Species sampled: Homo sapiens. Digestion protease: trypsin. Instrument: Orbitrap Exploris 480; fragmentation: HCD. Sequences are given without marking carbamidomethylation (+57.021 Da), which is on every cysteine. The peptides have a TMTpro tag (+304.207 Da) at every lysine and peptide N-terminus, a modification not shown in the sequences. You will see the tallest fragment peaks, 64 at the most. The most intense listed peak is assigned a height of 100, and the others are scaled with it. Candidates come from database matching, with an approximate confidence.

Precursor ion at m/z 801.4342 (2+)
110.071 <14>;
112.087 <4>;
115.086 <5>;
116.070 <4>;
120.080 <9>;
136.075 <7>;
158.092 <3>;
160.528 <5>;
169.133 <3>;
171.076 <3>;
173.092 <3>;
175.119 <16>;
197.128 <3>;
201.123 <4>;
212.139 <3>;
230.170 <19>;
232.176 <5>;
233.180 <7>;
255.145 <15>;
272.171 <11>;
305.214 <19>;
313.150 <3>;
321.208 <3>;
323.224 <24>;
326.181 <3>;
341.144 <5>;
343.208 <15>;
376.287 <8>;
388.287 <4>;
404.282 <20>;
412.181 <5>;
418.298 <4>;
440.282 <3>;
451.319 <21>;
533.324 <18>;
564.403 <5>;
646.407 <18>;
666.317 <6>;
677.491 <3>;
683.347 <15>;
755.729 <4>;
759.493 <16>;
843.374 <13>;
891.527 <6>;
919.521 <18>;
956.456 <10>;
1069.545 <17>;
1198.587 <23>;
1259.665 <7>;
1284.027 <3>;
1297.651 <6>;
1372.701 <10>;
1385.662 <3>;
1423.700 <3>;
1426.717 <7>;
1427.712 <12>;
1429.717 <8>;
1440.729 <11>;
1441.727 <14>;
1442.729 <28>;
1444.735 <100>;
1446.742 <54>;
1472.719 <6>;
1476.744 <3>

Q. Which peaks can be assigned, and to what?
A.
* 175.119 = y1
* 272.171 = y2
* 343.208 = y3
* 683.347 = y7
* 843.374 = y8
* 956.456 = y9
* 1069.545 = y10
* 1198.587 = y11
* 404.282 = b1
* 533.324 = b2
* 646.407 = b3
* 759.493 = b4
* 919.521 = b5
* 1259.665 = b9
* 158.092 = y1-NH3
* 255.145 = y2-NH3
* 326.181 = y3-NH3
* 666.317 = y7-NH3
* 376.287 = a1
* 891.527 = a5
* 341.144 = int(PGGE)
* 412.181 = int(PGGEA)
* 112.087 = Imm-R-NH3
* 305.214 = cleaved tag

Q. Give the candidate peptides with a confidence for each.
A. VQ(deam)LLCPGGEAPR (99%)

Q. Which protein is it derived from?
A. Sclerostin (SOST, Q9BQB4), residues 144 to 155.

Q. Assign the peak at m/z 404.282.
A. You are looking at b1 at m/z 404.282, which corresponds to the first residue (V), charge 1+.